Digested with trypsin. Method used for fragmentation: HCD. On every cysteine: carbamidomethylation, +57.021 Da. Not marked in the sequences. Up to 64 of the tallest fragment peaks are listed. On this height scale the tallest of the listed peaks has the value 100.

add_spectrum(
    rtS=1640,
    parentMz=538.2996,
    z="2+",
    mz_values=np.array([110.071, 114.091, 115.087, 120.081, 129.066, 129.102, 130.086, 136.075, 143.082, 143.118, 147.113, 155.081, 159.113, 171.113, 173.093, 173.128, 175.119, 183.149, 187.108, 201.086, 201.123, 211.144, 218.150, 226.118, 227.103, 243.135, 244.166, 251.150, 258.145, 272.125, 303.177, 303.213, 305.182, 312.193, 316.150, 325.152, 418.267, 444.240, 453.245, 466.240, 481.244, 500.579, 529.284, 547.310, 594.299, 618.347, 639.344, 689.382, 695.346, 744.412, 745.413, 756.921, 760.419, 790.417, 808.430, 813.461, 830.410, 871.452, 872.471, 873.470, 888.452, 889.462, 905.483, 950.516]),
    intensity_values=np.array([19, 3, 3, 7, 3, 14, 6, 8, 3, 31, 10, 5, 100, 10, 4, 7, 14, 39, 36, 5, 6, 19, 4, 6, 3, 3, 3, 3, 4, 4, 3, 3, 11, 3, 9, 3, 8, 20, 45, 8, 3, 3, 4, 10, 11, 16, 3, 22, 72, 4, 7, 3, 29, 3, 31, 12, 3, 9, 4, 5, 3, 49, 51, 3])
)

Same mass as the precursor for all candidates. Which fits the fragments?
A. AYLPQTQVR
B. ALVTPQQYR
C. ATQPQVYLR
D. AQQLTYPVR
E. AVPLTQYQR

Selected: E, AVPLTQYQR. Matched ions (b and y): 1 for A, 3 for B, 2 for C, 1 for D and 9 for E.

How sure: 99%
Ions assigned: 175.119 (y1+); 303.177 (y2+); 466.240 (y3+); 594.299 (y4+); 695.346 (y5+); 808.430 (y6+); 905.483 (y7+); 453.245 (y7++); 171.113 (b2+); 790.417 (y6-H2O+); 888.452 (y7-NH3+); 444.240 (y7-H2O++); 143.118 (a2+); 312.193 (internal-PLT); 136.075 (Y immonium)
Probably co-isolated: SVEAAAELSAK (2+), giving 147.113 (y1+); 187.108 (b2+); 218.150 (y2+); 305.182 (y3+); 316.150 (b3+); 418.267 (y4+); 547.310 (y5+); 618.347 (y6+); 689.382 (y7+); 760.419 (y8+); 889.462 (y9+)